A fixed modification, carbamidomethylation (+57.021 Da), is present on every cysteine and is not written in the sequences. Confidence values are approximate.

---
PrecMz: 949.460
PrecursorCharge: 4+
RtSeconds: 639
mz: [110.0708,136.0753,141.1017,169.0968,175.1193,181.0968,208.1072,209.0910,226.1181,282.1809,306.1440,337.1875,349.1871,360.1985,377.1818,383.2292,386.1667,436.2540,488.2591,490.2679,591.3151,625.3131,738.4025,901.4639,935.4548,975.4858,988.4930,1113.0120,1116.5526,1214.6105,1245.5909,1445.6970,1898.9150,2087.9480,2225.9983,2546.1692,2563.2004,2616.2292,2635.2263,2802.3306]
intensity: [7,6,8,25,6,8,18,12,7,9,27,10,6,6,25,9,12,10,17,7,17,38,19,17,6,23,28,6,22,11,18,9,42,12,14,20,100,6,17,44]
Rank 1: QPPALTPSSNPAASAGLHPSMSSYSLEQSYLHQNAR (0.90)
Modified residues: none
Theoretical neutral mass: 3793.8118 Da
Explained intensity: 81%
Identified fragments:
110.0708 immonium H
136.0753 immonium Y
141.1017 int. PA-CO
169.0968 int. PA
175.1193 y1+
208.1072 b2-H2O+
209.0910 b2-NH3+
226.1181 b2+
282.1809 int. PAL
306.1440 b3-NH3+
360.1985 y3+
377.1818 b4-NH3+
383.2292 int. PALT
386.1667 int. PSSN
488.2591 y4+
490.2679 b5-NH3+
591.3151 b6-NH3+
625.3131 y5+
738.4025 y6+
901.4639 y7+
975.4858 b10-H2O+
988.4930 y8+
1116.5526 y9+
1214.6105 b13-H2O+
1245.5909 y10+
1445.6970 y12+
2546.1692 y23-NH3+
2563.2004 y23+
2616.2292 y24-H2O+
2802.3306 y26+

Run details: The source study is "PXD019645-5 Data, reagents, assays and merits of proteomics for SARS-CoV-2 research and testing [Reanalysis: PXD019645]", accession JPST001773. Cell lysate digested and fractionated offline (about 48 fractions); fractions analysed by LC-MS/MS on an Orbitrap Fusion Lumos, processed with MaxQuant. Proteins were cut into peptides with trypsin. MS instrument: Orbitrap Fusion Lumos.